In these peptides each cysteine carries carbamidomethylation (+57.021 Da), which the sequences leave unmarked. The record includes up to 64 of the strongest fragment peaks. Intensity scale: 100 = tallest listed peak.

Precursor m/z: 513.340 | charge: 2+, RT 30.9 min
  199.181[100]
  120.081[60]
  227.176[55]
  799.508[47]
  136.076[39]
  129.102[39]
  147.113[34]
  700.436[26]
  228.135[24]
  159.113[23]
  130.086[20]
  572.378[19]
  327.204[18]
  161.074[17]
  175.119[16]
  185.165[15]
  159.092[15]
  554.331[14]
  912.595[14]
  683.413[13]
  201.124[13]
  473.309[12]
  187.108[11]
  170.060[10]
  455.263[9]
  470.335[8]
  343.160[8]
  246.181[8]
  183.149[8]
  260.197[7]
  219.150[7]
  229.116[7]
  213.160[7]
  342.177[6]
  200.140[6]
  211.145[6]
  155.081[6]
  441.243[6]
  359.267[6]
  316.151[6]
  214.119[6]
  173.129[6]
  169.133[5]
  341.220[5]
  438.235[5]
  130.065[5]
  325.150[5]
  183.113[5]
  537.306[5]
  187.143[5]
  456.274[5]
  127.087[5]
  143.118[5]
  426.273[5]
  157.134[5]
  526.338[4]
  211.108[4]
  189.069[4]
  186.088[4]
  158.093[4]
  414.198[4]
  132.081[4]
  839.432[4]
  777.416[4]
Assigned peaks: 147.113 (y1 +K) | 246.181 (y2 +V) | 359.267 (y3 +L) | 473.309 (y4 +N) | 572.378 (y5 +V) | 700.436 (y6 +Q) | 799.508 (y7 +V) | 912.595 (y8 +L) | 227.176 (b2 +IL) | 129.102 (y1-H2O) | 130.086 (y1-NH3) | 683.413 (y6-NH3) | 199.181 (a2) | 185.165 (int LV-CO) | 200.140 (int VQ-CO) | 213.160 (int LV) | 214.119 (int VN) | 228.135 (int VQ) | 327.204 (int VQV) | 341.220 (int LVQ) | 342.177 (int QVN) | 426.273 (int VNLV) | 441.243 (int VQVN) | 455.263 (int QVNL)
Best hit: ILVQVNLVK [0.99]
Modified residues: none
Molecular formula: C48H88N12O12
Share of listed intensity explained: 57%
Cleavages seen: 8 of 8
Order not fixed by the main ion series: none

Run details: Enzymatic digestion was performed using trypsin. Instrument = Q Exactive HF; fragmentation = HCD.